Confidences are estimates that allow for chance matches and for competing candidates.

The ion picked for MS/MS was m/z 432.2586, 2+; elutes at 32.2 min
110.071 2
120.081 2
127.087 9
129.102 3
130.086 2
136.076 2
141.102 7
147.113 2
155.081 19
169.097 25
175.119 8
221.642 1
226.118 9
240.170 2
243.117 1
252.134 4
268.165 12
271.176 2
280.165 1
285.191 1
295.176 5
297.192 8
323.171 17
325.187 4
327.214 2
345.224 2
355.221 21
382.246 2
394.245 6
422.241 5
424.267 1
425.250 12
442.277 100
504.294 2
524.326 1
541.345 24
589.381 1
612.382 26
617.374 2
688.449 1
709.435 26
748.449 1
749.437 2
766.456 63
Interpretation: PGPAVPGLR
Conf.: 99%
Alternative assignments: none
Modified residues: none | Elemental formula: C39H66N12O10 | Monoisotopic mass: 862.5025 Da | Backbone bonds with an ion: 7 of 8
Identified fragments:
110.071 2 unassigned
120.081 2 unassigned
127.087 9 a2
129.102 3 unassigned
130.086 2 unassigned
136.076 2 unassigned
141.102 7 PA-CO internal
147.113 2 unassigned
155.081 19 b2
169.097 25 PA internal
175.119 8 y1
221.642 1 y4++
226.118 9 GPA internal
240.170 2 unassigned
243.117 1 unassigned
252.134 4 b3
268.165 12 PAV internal
271.176 2 y5++
280.165 1 unassigned
285.191 1 unassigned
295.176 5 a4
297.192 8 unassigned
323.171 17 b4
325.187 4 GPAV internal
327.214 2 y3-H2O
345.224 2 y3
355.221 21 y7++
382.246 2 unassigned
394.245 6 a5
422.241 5 b5
424.267 1 y4-H2O
425.250 12 y4-NH3
442.277 100 y4
504.294 2 unassigned
524.326 1 unassigned
541.345 24 y5
589.381 1 unassigned
612.382 26 y6
617.374 2 unassigned
688.449 1 unassigned
709.435 26 y7
748.449 1 unassigned
749.437 2 y8-NH3
766.456 63 y8

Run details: Experimental condition: run type: standard. The data were collected using HCD fragmentation. The sample consists of synthetic peptides.